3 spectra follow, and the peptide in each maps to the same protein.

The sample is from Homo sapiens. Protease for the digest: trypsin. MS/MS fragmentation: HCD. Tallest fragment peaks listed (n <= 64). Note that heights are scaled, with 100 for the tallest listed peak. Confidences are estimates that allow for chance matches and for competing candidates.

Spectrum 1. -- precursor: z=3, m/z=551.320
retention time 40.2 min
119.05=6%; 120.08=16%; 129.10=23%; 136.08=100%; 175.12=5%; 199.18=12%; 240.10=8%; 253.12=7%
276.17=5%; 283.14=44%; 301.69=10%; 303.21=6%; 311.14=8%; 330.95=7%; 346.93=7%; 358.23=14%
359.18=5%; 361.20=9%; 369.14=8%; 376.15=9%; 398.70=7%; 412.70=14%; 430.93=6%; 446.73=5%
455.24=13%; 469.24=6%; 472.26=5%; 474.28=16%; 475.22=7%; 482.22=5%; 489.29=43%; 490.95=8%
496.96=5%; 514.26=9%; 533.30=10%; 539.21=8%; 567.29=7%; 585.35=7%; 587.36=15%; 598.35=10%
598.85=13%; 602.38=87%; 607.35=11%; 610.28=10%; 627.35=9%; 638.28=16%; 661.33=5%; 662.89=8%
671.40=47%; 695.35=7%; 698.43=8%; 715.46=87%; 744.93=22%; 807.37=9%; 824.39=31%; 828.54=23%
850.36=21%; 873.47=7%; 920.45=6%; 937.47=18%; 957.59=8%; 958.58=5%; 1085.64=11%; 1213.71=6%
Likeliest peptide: YFKQQEIILWRK
Chance of being right: 90%
Runners-up: -
Identified fragments: immonium F (120.08) | y1-H2O (129.10) | immonium Y (136.08) | int(FK) (276.17) | a2 (283.14) | y4^2+ (301.69) | y2 (303.21) | b2 (311.14) | y5^2+ (358.23) | b6^2+ (412.70) | b7^2+ (469.24) | y3-NH3 (472.26) | y3 (489.29) | y11^3+ (496.96) | int(KQQE) (514.26) | b4 (567.29) | y4-NH3 (585.35) | y9-H2O^2+ (598.35) | y9-NH3^2+ (598.85) | y4 (602.38) | y9^2+ (607.35) | y10-NH3^2+ (662.89) | y10^2+ (671.40) | b5 (695.35) | y5-NH3 (698.43) | y5 (715.46) | y11^2+ (744.93) | b6-NH3 (807.37) | b6 (824.39) | y6 (828.54) | b7-NH3 (920.45) | b7 (937.47) | y7 (957.59) | y8 (1085.64) | y9 (1213.71)

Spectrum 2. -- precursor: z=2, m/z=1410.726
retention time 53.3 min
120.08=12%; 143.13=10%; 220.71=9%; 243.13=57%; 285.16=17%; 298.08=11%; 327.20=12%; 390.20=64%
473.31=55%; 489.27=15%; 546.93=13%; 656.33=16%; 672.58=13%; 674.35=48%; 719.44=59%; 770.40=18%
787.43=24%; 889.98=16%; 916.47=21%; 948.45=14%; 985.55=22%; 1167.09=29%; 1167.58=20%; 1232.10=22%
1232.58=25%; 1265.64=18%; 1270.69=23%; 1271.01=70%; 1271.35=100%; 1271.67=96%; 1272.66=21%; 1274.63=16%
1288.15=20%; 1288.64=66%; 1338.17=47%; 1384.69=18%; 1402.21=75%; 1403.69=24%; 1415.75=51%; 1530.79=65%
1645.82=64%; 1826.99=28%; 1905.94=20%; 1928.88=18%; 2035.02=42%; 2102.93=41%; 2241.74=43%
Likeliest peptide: IEFVGQIELFNDKSNTHEFVNLVK
Chance of being right: 99%
Runners-up: -
Identified fragments: immonium F (120.08) | b2 (243.13) | int(VGQ) (285.16) | int(VNL) (327.20) | b3 (390.20) | y4 (473.31) | b4 (489.27) | b6-H2O (656.33) | b6 (674.35) | y6 (719.44) | b7-NH3 (770.40) | b7 (787.43) | b8 (916.47) | y8 (985.55) | b11-H2O (1272.66) | b22^2+ (1288.15) | p-NH3^2+ (1402.21) | y12 (1415.75) | y13 (1530.79)

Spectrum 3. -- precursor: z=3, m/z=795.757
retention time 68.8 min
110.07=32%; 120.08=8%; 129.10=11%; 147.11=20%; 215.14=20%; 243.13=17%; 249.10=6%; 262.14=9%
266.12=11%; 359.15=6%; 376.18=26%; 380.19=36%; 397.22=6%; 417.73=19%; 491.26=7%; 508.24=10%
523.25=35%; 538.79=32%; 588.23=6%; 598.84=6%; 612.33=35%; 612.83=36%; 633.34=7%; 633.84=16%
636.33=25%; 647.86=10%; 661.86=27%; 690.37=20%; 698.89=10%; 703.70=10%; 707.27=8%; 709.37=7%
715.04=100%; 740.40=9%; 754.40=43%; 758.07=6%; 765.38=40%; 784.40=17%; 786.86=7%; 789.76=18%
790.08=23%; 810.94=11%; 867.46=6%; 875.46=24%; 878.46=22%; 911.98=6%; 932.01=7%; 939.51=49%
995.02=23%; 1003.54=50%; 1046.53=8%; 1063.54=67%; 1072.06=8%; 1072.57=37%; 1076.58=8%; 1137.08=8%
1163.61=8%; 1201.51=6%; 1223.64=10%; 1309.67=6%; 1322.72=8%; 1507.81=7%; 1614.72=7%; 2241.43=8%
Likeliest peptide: LEHQGIRIEFVGQIELFNDK
Chance of being right: 99%
Runners-up: -
Identified fragments: immonium H (110.07) | immonium F (120.08) | y1-H2O (129.10) | y1 (147.11) | a2 (215.14) | b2 (243.13) | y2 (262.14) | int(HQ) (266.12) | y3-NH3 (359.15) | y3 (376.18) | b3 (380.19) | b7^2+ (417.73) | b4 (508.24) | y4 (523.25) | b9^2+ (538.79) | b10^2+ (612.33) | b10^2+ M+1 (612.83) | y5 (636.33) | b11^2+ (661.86) | b12^2+ (690.37) | y18^3+ (715.04) | b13^2+ (754.40) | y6 (765.38) | p-NH3^3+ (790.08) | b14^2+ (810.94) | b15^2+ (875.46) | y7 (878.46) | b16^2+ (932.01) | y16^2+ (939.51) | y17-NH3^2+ (995.02) | y17^2+ (1003.54) | y9 (1063.54) | y18^2+ (1072.06) | b9 (1076.58) | b10 (1223.64) | y11 (1309.67) | b11 (1322.72) | b13 (1507.81)

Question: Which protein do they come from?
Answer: Vacuolar protein sorting-associated protein 26A (VPS26A, O75436).

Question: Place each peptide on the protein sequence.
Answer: LEHQGIRIEFVGQIELFNDK (63-82), IEFVGQIELFNDKSNTHEFVNLVK (70-93), YFKQQEIILWRK (286-297).

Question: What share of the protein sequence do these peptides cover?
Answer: Covered residues: 43/327 (13%).